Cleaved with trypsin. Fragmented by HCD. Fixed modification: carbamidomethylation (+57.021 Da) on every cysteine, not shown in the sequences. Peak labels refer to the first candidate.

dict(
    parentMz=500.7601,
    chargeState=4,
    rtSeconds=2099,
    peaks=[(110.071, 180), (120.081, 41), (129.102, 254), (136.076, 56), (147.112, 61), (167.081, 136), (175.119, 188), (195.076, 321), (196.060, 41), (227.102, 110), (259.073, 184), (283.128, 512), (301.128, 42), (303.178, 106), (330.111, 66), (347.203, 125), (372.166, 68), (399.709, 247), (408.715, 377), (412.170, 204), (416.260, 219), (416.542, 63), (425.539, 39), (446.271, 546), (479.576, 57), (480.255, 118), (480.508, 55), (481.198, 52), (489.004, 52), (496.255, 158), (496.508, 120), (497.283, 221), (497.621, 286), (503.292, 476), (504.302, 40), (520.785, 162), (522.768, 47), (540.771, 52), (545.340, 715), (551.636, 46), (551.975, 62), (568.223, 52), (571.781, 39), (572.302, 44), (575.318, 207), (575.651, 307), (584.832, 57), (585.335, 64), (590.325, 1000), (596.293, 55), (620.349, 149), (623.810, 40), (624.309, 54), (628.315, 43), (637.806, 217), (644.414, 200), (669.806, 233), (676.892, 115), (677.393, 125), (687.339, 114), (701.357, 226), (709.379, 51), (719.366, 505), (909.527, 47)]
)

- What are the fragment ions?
  175.119 y1
347.203 y3
446.271 y4
545.340 y5
644.414 y6
909.527 y9
520.785 y10++
584.832 y11++
620.349 y12++
676.892 y13++
497.283 y14+++
551.636 y15+++
575.318 y16+++
259.073 b2-H2O
330.111 b3-H2O
372.166 b6-H2O++
669.806 b12-H2O++
496.255 precursor-H2O++++
496.508 precursor-NH3++++
110.071 imm H
136.076 imm Y
497.621 y14+++ M+1
551.975 y15+++ M+1
575.651 y16+++ M+1
585.335 y11++ M+1
677.393 y13++ M+1

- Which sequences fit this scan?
  EM[Oxidation]AYHLAKMGAHVVVTAR
Conf.: 0.99

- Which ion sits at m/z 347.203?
  Ion y3 is the peak at m/z 347.203: the last 3 residues (TAR), charge 1+.

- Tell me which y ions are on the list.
  y1, y3, y4, y5, y6, y9, y10, y11, y12, y13, y14, y15 and y16.